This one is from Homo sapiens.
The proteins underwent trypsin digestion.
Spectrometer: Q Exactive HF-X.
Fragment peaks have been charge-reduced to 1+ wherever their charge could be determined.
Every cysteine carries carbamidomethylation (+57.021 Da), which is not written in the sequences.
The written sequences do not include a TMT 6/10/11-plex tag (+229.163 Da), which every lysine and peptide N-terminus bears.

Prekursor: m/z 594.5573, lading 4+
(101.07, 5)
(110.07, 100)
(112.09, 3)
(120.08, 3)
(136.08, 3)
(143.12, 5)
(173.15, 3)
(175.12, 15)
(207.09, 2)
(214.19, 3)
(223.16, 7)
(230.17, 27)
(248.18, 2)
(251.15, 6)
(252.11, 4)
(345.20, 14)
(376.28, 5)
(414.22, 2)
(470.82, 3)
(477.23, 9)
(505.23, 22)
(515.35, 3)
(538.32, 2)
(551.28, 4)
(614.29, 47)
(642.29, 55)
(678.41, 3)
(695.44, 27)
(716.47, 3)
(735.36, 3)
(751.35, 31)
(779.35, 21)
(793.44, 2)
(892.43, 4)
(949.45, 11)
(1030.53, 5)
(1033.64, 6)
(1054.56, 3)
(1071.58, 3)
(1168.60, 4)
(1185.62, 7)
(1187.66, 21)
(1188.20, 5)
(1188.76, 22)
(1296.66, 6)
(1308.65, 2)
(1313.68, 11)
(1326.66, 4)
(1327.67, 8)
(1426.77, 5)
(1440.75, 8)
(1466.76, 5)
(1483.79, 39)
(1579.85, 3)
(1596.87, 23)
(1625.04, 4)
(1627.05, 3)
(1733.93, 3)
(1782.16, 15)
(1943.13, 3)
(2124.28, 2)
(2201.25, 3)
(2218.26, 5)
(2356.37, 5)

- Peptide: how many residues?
  Residue count: 15.

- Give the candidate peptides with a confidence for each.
  DCHHLGIQNNFDYKR
Posterior probability: 0.99
Runners-up: none in contention

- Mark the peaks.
  y1 +R = 175.12; y3 +YK = 695.44; y6 +NFD = 1071.58; y7 +N = 1185.62; y8 +Q = 1313.68; y9 +I = 1426.77; y10 +G = 1483.79; y11 +L = 1596.87; y12 +H = 1733.93; b1 +D = 345.20; b2 +C = 505.23; b3 +H = 642.29; b4 +H = 779.35; b5 +L = 892.43; b6 +G = 949.45; y2-NH3 = 515.35; y3-NH3 = 678.41; y4-NH3 = 793.44; y6-NH3 = 1054.56; y7-NH3 = 1168.60; y8-NH3 = 1296.66; y10-NH3 = 1466.76; y11-NH3 = 1579.85; a2 = 477.23; a3 = 614.29; a4 = 751.35; internal-HL-CO = 223.16; internal-HL = 251.15; imm(Q) = 101.07; imm(H) = 110.07; imm(R-NH3) = 112.09; imm(F) = 120.08; imm(Y) = 136.08; intact tag = 230.17

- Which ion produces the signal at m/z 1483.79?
  m/z: 1483.79 | Ion: y10 | Description: the last 10 residues (GIQNNFDYKR), charge 1+

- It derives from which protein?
  Deoxynucleoside triphosphate triphosphohydrolase SAMHD1 (SAMHD1, Q9Y3Z3), residues 319 to 333.